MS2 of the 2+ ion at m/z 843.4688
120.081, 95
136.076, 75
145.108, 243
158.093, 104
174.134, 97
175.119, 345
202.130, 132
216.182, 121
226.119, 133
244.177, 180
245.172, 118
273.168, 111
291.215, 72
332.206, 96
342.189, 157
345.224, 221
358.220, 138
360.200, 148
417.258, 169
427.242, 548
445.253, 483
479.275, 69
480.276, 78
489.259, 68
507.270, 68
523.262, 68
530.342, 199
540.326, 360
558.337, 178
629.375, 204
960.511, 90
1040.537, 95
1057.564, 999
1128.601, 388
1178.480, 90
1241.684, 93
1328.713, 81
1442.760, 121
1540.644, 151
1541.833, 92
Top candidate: (+144.10)-VNSLAPGAISGTEGLR
How sure: 0.99
Formula: C69[13C]3H124N21[15N]O24
Calculated monoisotopic mass: 1684.9230 Da
Share of listed intensity explained: 75%
Backbone bonds with an ion: 8 of 15
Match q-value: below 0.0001
Protein match: Peroxisomal 2,4-dienoyl-CoA reductase [(3E)-enoyl-CoA-producing] (Decr2, Q9WV68)
Residues: 203-218
Organism: Mus musculus
Observed mass: 1684.923 Da
Order not fixed by the main ion series: G7-E13, G14-L15
Peaks accounted for: 145.108 = tag ion | 158.093 = y_1-NH3 | 175.119 = y_1 | 216.182 = a_1 | 226.119 = internal-APG | 244.177 = b_1 | 345.224 = y_3 | 358.220 = b_2 | 417.258 = a_3 | 427.242 = b_3-H2O | 445.253 = b_3 | 530.342 = a_4 | 540.326 = b_4-H2O | 558.337 = b_4 | 629.375 = b_5 | 960.511 = y_10 | 1040.537 = y_11-NH3 | 1057.564 = y_11 | 1128.601 = y_12 | 1241.684 = y_13 | 1328.713 = y_14 | 1442.760 = y_15

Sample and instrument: Species of origin: Mus musculus. Sample conditions: material: sperm; itraq mix: Cmtm4 knockout and wild type. The proteins were cleaved with trypsin. Instrument of acquisition: Q Exactive.